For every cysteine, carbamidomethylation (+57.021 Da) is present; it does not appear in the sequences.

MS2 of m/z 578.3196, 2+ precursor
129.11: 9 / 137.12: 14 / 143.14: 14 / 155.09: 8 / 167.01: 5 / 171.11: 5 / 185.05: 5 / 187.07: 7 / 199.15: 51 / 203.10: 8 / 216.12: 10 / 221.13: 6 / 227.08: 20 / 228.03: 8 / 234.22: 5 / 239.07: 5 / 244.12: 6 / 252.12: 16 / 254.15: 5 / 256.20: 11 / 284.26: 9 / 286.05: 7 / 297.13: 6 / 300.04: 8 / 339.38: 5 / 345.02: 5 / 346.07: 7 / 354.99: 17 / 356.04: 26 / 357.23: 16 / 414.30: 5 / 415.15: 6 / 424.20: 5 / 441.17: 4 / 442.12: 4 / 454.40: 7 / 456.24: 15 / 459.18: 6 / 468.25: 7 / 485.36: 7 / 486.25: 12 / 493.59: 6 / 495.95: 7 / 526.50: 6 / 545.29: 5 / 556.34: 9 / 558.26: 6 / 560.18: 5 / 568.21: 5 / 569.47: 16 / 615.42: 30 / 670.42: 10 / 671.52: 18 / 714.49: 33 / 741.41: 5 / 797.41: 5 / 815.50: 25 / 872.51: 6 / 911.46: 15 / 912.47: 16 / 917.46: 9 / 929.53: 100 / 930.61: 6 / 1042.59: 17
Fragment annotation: {"155.09": "y1+ +K[+8.0142]", "256.20": "y2+ +T", "357.23": "y3+ +T", "486.25": "y4+ +E", "615.42": "y5+ +E", "714.49": "y6+ +V", "815.50": "y7+ +T", "929.53": "y8+ +N", "1042.59": "y9+ +L", "227.08": "b2+ +LL", "670.42": "b6+", "137.12": "y1-H2O+", "468.25": "y4-H2O+", "797.41": "y7-H2O+", "911.46": "y8-H2O+", "912.47": "y8-NH3+", "456.24": "y8-H2O++", "424.20": "b4-H2O+", "199.15": "a2+", "414.30": "a4+", "872.51": "a8+", "569.47": "prec-H2O++", "930.61": "y8+ 13C"}
First choice: LLNTVEETTK[+8.0142] (99%)
Calculated mass: 1154.6274 Da
Precursor mass error: -2.4 ppm
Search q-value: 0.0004
Organism: Homo sapiens
Precursor neutral mass: 1154.625 Da

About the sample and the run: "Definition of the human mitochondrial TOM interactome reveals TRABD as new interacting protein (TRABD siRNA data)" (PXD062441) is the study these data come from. The sample was taken from Homo sapiens. Sample conditions: strain: HEK293 Flp-In T-REx; material: whole cell lysate; medium: SILAC DMEM high glucose with 10% dialyzed FBS; time: 72 h after siRNA transfection; silac mix: TRABD siRNA versus non-targeting siRNA. The proteins underwent trypsin digestion. Spectra were acquired by HCD fragmentation; the instrument was Orbitrap Ascend. The fragment scans are low resolution (about ±0.5 m/z).